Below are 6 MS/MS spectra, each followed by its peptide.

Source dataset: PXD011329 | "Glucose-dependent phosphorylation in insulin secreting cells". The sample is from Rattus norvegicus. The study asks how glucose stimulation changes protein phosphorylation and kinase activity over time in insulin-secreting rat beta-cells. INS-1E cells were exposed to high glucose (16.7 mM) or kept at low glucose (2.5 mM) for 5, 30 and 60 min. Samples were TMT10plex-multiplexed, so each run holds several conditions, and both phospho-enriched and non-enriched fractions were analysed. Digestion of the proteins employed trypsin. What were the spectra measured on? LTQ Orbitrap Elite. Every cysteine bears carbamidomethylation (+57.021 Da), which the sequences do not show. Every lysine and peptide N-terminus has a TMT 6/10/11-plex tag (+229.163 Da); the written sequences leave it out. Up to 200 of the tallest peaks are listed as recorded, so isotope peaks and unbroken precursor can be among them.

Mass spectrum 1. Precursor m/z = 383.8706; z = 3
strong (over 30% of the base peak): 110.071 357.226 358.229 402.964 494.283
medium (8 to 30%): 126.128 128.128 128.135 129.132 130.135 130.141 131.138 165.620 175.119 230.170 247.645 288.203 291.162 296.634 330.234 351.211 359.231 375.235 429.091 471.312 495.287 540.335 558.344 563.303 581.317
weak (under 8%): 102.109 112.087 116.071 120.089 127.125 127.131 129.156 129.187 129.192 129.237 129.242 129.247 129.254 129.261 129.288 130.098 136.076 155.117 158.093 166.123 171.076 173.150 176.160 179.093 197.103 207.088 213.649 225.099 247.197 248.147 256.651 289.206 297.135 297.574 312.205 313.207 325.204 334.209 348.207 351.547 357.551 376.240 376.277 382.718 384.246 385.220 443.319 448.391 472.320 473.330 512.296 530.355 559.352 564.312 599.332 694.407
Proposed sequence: QLSHS(+79.97)LR
Match probability: 0.98
Neutral mass: 1148.590 Da
Annotation:
358.229  b1
110.071  imm. H
357.226  y3-H3PO4
494.283  y4-H3PO4
175.119  y1
230.170  cleaved tag
558.344  b3
471.312  b2
288.203  y2
130.135  reporter ion
330.234  a1
351.211  precursor-H3PO4³⁺
581.317  y5-H3PO4
126.128  reporter ion
247.645  y4-H3PO4²⁺
128.128  reporter ion
129.132  reporter ion
359.231  b1 M+1
495.287  y4-H3PO4 M+1
296.634  y4²⁺
128.135  reporter ion
540.335  b3-H2O
131.138  reporter ion
130.141  reporter ion
291.162  y5-H3PO4²⁺
530.355  a3
559.352  b3 M+1
443.319  a2
225.099  internal-SH
127.125  reporter ion
472.320  b2 M+1
127.131  reporter ion
158.093  y1-NH3
351.547  precursor-H3PO4³⁺ M+1
289.206  y2 M+1
248.147  y4-H3PO4²⁺ M+1
297.135  y4²⁺ M+1
197.103  internal-SH-CO
348.207  b4²⁺
207.088  internal-SH-H2O
112.087  imm. R-NH3

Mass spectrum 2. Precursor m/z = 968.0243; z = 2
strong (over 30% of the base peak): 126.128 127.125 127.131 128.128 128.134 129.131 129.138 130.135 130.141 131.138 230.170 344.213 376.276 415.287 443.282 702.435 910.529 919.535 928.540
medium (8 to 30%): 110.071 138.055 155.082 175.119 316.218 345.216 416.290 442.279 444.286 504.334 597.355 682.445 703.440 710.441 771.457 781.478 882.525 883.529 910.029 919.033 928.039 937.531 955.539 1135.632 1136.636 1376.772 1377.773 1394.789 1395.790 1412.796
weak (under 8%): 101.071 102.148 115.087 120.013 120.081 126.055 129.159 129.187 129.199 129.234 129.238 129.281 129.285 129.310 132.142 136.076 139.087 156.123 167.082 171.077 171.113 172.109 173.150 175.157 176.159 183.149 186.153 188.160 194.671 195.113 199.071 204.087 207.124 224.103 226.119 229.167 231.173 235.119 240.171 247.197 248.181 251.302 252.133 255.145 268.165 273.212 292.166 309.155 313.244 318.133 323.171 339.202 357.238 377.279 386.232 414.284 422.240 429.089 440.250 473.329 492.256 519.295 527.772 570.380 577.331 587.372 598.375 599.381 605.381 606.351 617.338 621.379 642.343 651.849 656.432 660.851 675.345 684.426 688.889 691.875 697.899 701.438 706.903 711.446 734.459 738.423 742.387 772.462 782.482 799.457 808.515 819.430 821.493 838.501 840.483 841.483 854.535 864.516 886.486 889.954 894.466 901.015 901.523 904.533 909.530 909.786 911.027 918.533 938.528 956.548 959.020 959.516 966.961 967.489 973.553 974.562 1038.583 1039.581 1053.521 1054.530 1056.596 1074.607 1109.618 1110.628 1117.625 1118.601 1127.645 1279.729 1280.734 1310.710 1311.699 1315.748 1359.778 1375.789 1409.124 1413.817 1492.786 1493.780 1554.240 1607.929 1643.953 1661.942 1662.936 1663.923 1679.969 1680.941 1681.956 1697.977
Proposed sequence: NVPGLATPSS(+79.97)PTQK
Match probability: 0.98
Neutral mass: 1934.034 Da
Annotation:
443.282  b2
344.213  b1
230.170  cleaved tag
129.131  reporter ion
702.435  y4
415.287  a2
128.134  reporter ion
128.128  reporter ion
129.138  reporter ion
131.138  reporter ion
126.128  reporter ion
130.141  reporter ion
130.135  reporter ion
127.125  reporter ion
127.131  reporter ion
376.276  y1
919.535  precursor-H3PO4²⁺ M+1
882.525  b7
919.033  precursor-H3PO4²⁺
771.457  y5-H3PO4
781.478  b6
710.441  b5
703.440  y4 M+1
1394.789  y12-H3PO4
504.334  y2
316.218  a1
597.355  b4
416.290  a2 M+1
955.539  y7-H3PO4
883.529  b7 M+1
444.286  b2 M+1
1135.632  b10-H3PO4
1395.790  y12-H3PO4 M+1
682.445  a5
345.216  b1 M+1
1136.636  b10-H3PO4 M+1
155.082  internal-PG
268.165  internal-PGL
772.462  y5-H3PO4 M+1
231.173  cleaved tag M+1
782.482  b6 M+1
956.548  y7-H3PO4 M+1
684.426  y4-H2O
711.446  b5 M+1
377.279  y1 M+1
959.516  precursor-NH3²⁺
1053.521  y7
339.202  internal-PGLA
101.071  imm. Q
440.250  internal-PGLAT
854.535  a7
864.516  b7-H2O
1054.530  y7 M+1
1056.596  y8-H3PO4
605.381  y3
959.020  precursor-H2O²⁺
587.372  y3-H2O
697.899  y12-H3PO4²⁺
171.113  internal-GL
132.142  reporter ion M+1

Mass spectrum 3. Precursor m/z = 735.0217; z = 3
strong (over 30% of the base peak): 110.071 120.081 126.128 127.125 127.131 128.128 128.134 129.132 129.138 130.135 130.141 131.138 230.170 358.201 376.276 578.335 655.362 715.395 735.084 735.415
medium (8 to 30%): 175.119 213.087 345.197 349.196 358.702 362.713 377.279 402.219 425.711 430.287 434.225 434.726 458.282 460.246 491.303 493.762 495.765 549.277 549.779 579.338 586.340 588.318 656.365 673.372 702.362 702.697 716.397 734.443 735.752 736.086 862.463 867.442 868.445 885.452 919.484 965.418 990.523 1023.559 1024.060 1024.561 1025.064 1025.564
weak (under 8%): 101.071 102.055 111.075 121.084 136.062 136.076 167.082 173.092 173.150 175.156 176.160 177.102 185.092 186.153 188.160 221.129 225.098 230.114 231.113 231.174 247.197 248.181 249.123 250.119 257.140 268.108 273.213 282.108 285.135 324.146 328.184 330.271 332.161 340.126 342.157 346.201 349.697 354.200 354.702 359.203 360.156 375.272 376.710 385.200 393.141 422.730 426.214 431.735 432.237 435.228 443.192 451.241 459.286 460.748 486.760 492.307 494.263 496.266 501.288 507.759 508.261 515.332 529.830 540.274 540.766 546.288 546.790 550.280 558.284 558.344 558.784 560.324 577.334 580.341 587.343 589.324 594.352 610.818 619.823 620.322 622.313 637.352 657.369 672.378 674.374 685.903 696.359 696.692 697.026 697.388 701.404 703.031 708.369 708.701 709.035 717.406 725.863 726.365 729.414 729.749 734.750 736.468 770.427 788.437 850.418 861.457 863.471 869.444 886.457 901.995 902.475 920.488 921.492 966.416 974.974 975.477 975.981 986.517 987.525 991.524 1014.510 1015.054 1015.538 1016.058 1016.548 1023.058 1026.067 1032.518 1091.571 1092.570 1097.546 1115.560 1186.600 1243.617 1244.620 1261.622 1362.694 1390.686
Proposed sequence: DLQS(+79.97)PDFTAGFHSDK
Match probability: 0.99
Neutral mass: 2202.043 Da
Annotation:
578.335  y3
110.071  imm. H
120.081  imm. F
655.362  b4-H3PO4
230.170  cleaved tag
376.276  y1
128.134  reporter ion
128.128  reporter ion
129.132  reporter ion
358.201  y4²⁺
127.125  reporter ion
130.135  reporter ion
129.138  reporter ion
126.128  reporter ion
715.395  y4
130.141  reporter ion
127.131  reporter ion
131.138  reporter ion
586.340  b3
491.303  y2
345.197  b1
867.442  b6-H3PO4
579.338  y3 M+1
458.282  b2
919.484  y6
656.365  b4-H3PO4 M+1
358.702  y4²⁺ M+1
349.196  y4-H2O²⁺
965.418  b6
716.397  y4 M+1
702.697  precursor-H3PO4³⁺ M+1
702.362  precursor-H3PO4³⁺
213.087  internal-PD
990.523  y7
868.445  b6-H3PO4 M+1
460.246  y6²⁺
377.279  y1 M+1
495.765  y7²⁺
430.287  a2
862.463  y5
920.488  y6 M+1
991.524  y7 M+1
121.084  imm. F M+1
285.135  internal-FH
225.098  internal-HS
703.031  precursor-H3PO4³⁺ M+2
546.288  y8²⁺
619.823  y9²⁺
492.307  y2 M+1
587.343  b3 M+1
1243.617  b10-H3PO4
966.416  b6 M+1
560.324  y3-H2O
1091.571  y8
725.863  y11²⁺
257.140  internal-FH-CO
349.697  y4-H2O²⁺ M+1
496.266  y7²⁺ M+1
230.114  internal-TAG
580.341  y3 M+2
558.344  a3
460.748  y6²⁺ M+1
1244.620  b10-H3PO4 M+1
459.286  b2 M+1
1014.510  b7-H3PO4
431.735  y5²⁺
111.075  imm. H M+1
231.113  internal-FT-H2O
1390.686  b11-H3PO4
342.157  internal-GFH
346.201  b1 M+1
101.071  imm. Q
173.092  internal-TA
360.156  internal-PDF
359.203  y4²⁺ M+2
697.388  y4-H2O
620.322  y9²⁺ M+1
1115.560  b8-H3PO4
726.365  y11²⁺ M+1
231.174  cleaved tag M+1
657.369  b4-H3PO4 M+2
185.092  internal-PD-CO
1092.570  y8 M+1
546.790  y8²⁺ M+1
249.123  internal-FT
863.471  y5 M+1
451.241  y6-H2O²⁺
486.760  y7-H2O²⁺
221.129  internal-FT-CO
422.730  y5-H2O²⁺
869.444  b6-H3PO4 M+2
1186.600  b9-H3PO4
717.406  y4 M+2
921.492  y6 M+2
340.126  internal-HSD
432.237  y5²⁺ M+1
610.818  y9-H2O²⁺

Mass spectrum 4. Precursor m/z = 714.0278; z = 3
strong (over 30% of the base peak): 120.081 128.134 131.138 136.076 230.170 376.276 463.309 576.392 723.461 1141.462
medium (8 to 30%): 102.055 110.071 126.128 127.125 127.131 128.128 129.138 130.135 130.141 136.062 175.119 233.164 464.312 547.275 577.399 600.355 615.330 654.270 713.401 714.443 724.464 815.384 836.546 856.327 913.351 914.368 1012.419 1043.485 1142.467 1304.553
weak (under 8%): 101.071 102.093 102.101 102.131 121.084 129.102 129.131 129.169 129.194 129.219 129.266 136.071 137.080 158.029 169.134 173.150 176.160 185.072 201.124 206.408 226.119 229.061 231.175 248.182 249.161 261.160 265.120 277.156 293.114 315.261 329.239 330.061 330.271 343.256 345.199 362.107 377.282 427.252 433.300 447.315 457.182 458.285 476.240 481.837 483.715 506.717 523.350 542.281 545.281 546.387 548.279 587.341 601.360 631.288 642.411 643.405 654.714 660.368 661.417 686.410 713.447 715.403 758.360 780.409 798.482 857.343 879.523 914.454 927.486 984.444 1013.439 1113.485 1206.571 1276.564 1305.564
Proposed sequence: S(+79.97)QESDGVEYIFISK
Match probability: 0.85
Could also be: SQES(+79.97)DGVEYIFISK (0.10)
Neutral mass: 2139.062 Da
Annotation (best match):
136.076  imm. Y
463.309  y2
723.461  y4
376.276  y1
230.170  cleaved tag
120.081  imm. F
576.392  y3
1141.462  b8
131.138  reporter ion
128.134  reporter ion
913.351  b6
130.141  reporter ion
127.125  reporter ion
126.128  reporter ion
129.138  reporter ion
130.135  reporter ion
128.128  reporter ion
127.131  reporter ion
102.055  imm. E
1043.485  b8-H3PO4
1142.467  b8 M+1
1012.419  b7
233.164  internal-IF-CO
464.312  y2 M+1
856.327  b5
654.270  b3
724.464  y4 M+1
836.546  y5
577.399  y3 M+1
201.124  internal-IS
137.080  imm. Y M+1
261.160  internal-IF
265.120  internal-EY-CO
427.252  b2-H3PO4
293.114  internal-EY
101.071  imm. Q
231.175  cleaved tag M+1
758.360  b5-H3PO4
249.161  internal-YI-CO
121.084  imm. F M+1
377.282  y1 M+1
129.131  reporter ion
277.156  internal-YI

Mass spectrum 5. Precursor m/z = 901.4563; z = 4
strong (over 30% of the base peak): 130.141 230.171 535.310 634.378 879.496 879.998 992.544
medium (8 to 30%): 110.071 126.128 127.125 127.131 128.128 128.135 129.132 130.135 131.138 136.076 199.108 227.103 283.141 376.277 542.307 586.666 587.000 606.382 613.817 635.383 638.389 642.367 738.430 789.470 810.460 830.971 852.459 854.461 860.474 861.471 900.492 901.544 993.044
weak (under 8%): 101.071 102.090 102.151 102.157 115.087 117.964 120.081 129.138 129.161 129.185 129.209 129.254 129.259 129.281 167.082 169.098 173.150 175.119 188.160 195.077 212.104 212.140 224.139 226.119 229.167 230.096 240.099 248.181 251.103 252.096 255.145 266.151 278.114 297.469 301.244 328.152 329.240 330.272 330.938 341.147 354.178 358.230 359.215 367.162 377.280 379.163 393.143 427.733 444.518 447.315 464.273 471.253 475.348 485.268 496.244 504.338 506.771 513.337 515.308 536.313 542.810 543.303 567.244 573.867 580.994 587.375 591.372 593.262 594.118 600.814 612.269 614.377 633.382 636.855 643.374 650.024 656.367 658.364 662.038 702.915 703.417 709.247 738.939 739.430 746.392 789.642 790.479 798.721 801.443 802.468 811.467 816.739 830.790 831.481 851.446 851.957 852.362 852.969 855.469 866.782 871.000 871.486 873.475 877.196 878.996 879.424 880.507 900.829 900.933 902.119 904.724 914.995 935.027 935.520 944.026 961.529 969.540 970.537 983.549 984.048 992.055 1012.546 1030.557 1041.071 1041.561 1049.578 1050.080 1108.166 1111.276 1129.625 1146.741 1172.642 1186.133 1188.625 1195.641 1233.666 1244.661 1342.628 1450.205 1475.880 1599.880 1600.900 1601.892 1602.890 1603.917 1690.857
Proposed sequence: SFAVPETS(+79.97)VDYNPEPGQAEEKPTSGAK
Match probability: 0.95
Neutral mass: 3601.796 Da
Annotation:
634.378  b4
879.496  y13²⁺
879.998  y13²⁺ M+1
992.544  y15²⁺
230.171  cleaved tag
535.310  b3
130.141  reporter ion
128.128  reporter ion
131.138  reporter ion
130.135  reporter ion
129.132  reporter ion
789.470  y6
128.135  reporter ion
376.277  y1
126.128  reporter ion
993.044  y15²⁺ M+1
127.131  reporter ion
127.125  reporter ion
860.474  b6
635.383  b4 M+1
227.103  internal-PE
738.430  y10²⁺
830.971  y12²⁺
136.076  imm. Y
586.666  y13³⁺
587.000  y13³⁺ M+1
638.389  y8²⁺
606.382  a4
199.108  internal-PT
861.471  b6 M+1
283.141  internal-PGQ
709.247  internal-PETS(+79.97)VD
573.867  y7²⁺
341.147  internal-NPE
1030.557  b8-H3PO4
1049.578  y16²⁺
944.026  y14²⁺
129.138  reporter ion
935.027  y14-H2O²⁺
880.507  y13²⁺ M+2
802.468  y11²⁺
702.915  y9²⁺
1050.080  y16²⁺ M+1
961.529  b7
464.273  b2
790.479  y6 M+1
377.280  y1 M+1
1041.071  y16-NH3²⁺
212.104  internal-NP
504.338  y3
1188.625  y18²⁺
328.152  internal-PET
354.178  internal-PGQA
1603.917  y11
984.048  y15-H2O²⁺ M+1
1244.661  b10-H3PO4
871.000  y13-NH3²⁺
591.372  y4
703.417  y9²⁺ M+1
101.071  imm. Q
1146.741  y7
983.549  y15-H2O²⁺
447.315  y2
536.313  b3 M+1
278.114  internal-YN
1342.628  b10
393.143  internal-DYN
662.038  y15³⁺
1129.625  b9-H3PO4
120.081  imm. F
612.269  internal-PGQAEE

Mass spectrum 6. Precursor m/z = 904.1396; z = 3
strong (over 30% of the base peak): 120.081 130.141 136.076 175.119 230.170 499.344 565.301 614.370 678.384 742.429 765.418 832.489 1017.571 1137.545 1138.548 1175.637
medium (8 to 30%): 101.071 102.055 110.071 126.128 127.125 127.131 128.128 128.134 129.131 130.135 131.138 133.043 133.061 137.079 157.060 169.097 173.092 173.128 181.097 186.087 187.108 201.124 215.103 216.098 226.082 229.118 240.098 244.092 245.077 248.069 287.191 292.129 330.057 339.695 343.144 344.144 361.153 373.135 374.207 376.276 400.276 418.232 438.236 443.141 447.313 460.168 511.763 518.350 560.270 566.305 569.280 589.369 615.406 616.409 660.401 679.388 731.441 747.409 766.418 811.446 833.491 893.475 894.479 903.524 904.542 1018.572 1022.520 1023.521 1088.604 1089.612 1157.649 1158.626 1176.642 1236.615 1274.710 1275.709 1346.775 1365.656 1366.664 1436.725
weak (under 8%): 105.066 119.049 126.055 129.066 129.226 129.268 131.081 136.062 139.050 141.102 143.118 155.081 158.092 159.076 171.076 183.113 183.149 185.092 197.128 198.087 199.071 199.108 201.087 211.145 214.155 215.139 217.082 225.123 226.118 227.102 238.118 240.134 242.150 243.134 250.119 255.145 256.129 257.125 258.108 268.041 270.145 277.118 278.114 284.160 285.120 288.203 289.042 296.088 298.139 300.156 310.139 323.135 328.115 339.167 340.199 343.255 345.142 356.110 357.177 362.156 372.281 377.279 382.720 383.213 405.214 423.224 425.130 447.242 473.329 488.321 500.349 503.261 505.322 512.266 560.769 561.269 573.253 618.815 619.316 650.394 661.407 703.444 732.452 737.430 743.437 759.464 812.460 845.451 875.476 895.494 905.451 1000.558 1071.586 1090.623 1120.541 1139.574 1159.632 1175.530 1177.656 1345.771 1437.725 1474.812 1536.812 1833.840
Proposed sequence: GMFLSQEDVEAVSANATAATTVLR
Match probability: 0.99
Neutral mass: 2709.397 Da
Annotation:
678.384  b4
1137.545  b8
1175.637  y12
565.301  b3
1138.548  b8 M+1
1017.571  y10
765.418  b5
130.141  reporter ion
230.170  cleaved tag
832.489  y8
175.119  y1
120.081  imm. F
130.135  reporter ion
101.071  imm. Q
129.131  reporter ion
126.128  reporter ion
128.134  reporter ion
1176.642  y12 M+1
131.138  reporter ion
1088.604  y11
128.128  reporter ion
679.388  b4 M+1
893.475  b6
460.168  internal-SQED
102.055  imm. E
731.441  y7
127.131  reporter ion
127.125  reporter ion
1022.520  b7
1018.572  y10 M+1
833.491  y8 M+1
660.401  y6
418.232  b2
1274.710  y13
1089.612  y11 M+1
373.135  internal-QED
566.305  b3 M+1
1366.664  b10 M+1
1236.615  b9
747.409  b5-H2O
1023.521  b7 M+1
1365.656  b10
344.144  internal-EDV
766.418  b5 M+1
287.191  b1
1275.709  y13 M+1
589.369  y5
894.479  b6 M+1
650.394  a4
257.125  internal-ANA
488.321  y4
345.142  internal-SQE
661.407  y6 M+1
288.203  y2
1071.586  y11-NH3
1090.623  y11 M+2
300.156  internal-VEA
158.092  y1-NH3